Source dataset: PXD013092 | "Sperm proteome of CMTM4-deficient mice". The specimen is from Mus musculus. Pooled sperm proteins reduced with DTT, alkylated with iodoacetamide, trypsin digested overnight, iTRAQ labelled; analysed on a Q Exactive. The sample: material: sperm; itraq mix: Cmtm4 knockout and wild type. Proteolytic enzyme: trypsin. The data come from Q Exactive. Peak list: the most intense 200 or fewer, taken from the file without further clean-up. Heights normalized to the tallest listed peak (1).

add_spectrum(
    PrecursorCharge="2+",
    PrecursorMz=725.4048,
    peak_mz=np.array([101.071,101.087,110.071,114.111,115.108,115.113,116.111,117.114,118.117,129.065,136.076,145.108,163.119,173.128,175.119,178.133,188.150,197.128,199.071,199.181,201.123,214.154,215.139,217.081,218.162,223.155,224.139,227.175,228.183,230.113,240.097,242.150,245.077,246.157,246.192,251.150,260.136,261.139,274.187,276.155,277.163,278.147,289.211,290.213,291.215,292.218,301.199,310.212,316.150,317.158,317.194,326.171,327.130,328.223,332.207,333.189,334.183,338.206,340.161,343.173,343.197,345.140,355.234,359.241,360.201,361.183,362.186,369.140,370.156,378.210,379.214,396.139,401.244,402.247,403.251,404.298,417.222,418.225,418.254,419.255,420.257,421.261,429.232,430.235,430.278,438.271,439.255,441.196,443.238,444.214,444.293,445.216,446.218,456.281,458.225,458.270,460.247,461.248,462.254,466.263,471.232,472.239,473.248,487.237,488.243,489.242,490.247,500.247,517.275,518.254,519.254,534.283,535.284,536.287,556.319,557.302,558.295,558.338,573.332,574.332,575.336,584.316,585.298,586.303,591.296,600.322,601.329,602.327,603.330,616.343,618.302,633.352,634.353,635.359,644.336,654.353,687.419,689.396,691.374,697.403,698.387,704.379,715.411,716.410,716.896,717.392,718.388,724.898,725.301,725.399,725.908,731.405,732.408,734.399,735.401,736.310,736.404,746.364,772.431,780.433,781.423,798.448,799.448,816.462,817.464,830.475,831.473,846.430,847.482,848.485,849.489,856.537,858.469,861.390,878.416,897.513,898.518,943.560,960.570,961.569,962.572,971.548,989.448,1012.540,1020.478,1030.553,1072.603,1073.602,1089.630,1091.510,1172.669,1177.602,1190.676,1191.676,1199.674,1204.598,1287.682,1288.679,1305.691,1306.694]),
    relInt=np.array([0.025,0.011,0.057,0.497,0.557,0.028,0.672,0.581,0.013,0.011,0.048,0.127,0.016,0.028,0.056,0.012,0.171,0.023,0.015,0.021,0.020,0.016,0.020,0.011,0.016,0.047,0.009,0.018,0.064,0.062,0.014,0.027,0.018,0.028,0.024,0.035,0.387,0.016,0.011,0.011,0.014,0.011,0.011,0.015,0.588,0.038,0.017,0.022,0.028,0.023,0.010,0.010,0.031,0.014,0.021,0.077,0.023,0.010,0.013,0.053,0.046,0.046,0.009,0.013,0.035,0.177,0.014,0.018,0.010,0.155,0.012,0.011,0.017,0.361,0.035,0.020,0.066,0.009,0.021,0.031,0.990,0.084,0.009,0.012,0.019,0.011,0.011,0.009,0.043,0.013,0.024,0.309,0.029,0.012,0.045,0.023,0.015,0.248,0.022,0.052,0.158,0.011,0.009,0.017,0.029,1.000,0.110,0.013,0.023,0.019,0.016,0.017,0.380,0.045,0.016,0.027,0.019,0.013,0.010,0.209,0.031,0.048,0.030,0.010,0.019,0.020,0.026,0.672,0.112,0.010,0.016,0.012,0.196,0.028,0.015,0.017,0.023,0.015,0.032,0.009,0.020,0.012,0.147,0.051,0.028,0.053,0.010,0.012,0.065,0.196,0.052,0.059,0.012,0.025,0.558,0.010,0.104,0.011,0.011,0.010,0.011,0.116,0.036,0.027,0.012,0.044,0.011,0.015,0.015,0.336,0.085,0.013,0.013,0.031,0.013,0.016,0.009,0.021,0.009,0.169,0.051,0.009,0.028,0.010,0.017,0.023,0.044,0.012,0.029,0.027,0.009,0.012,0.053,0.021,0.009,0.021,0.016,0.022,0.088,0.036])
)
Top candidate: (itraq4)-DTQLITVDEK(itraq4) (0.99)
Formula: C57[13C]6H108N14[15N]2O22
Theoretical neutral mass: 1448.7966 Da
Mass error: -1.1 ppm
Matched intensity: 78%
Bond coverage: 9 of 9
Protein's organism: Mus musculus
Residues whose order the peaks leave open: none
Interpreted peaks: 291.215 [y1 +K(itraq4)], 420.257 [y2 +E], 535.284 [y3 +D], 634.353 [y4 +V], 735.401 [y5 +T], 848.485 [y6 +I], 961.569 [y7 +L], 1089.630 [y8 +Q], 1190.676 [y9 +T], 260.136 [b1 +(itraq4)-D], 361.183 [b2 +T], 489.242 [b3 +Q], 602.327 [b4 +L], 715.411 [b5 +I], 816.462 [b6 +T], 1030.553 [b8 +VD], 274.187 [y1-NH3], 402.247 [y2-H2O], 517.275 [y3-H2O], 518.254 [y3-NH3], 616.343 [y4-H2O], 717.392 [y5-H2O], 830.475 [y6-H2O], 943.560 [y7-H2O], 1072.603 [y8-NH3], 1172.669 [y9-H2O], 343.173 [b2-H2O], 471.232 [b3-H2O], 584.316 [b4-H2O], 585.298 [b4-NH3], 697.403 [b5-H2O], 698.387 [b5-NH3], 798.448 [b6-H2O], 897.513 [b7-H2O], 1012.540 [b8-H2O], 333.189 [a2], 461.248 [a3], 574.332 [a4], 687.419 [a5], 716.896 [precursor-NH3 2+], 173.128 [internal-TV-CO], 197.128 [internal-IT-H2O], 199.181 [internal-LI-CO], 201.123 [internal-TV], 214.154 [internal-QL-CO], 215.139 [internal-IT], 217.081 [internal-DE-CO], 227.175 [internal-LI], 230.113 [internal-TQ], 242.150 [internal-QL], 245.077 [internal-DE], 310.212 [internal-LIT-H2O], 316.150 [internal-TVD], 328.223 [internal-LIT], 343.197 [internal-TQL], 355.234 [internal-QLI], 429.232 [internal-ITVD], 456.281 [internal-TQLI], 101.071 [imm Q], 145.108 [whole tag], 114.111 [tag reporter], 115.108 [tag reporter], 115.113 [tag reporter], 116.111 [tag reporter], 117.114 [tag reporter], 118.117 [tag reporter isotope], 261.139 [b1 isotope], 292.218 [y1 isotope], 362.186 [b2 isotope], 403.251 [y2-H2O isotope], 421.261 [y2 isotope], 462.254 [a3 isotope], 472.239 [b3-H2O isotope], 490.247 [b3 isotope], 536.287 [y3 isotope], 575.336 [a4 isotope], 586.303 [b4-NH3 isotope], 603.330 [b4 isotope], 635.359 [y4 isotope], 716.410 [b5 isotope], 736.404 [y5 isotope], 799.448 [b6-H2O isotope], 817.464 [b6 isotope], 831.473 [y6-H2O isotope], 849.489 [y6 isotope], 898.518 [b7-H2O isotope], 962.572 [y7 isotope], 1073.602 [y8-NH3 isotope], 1191.676 [y9 isotope]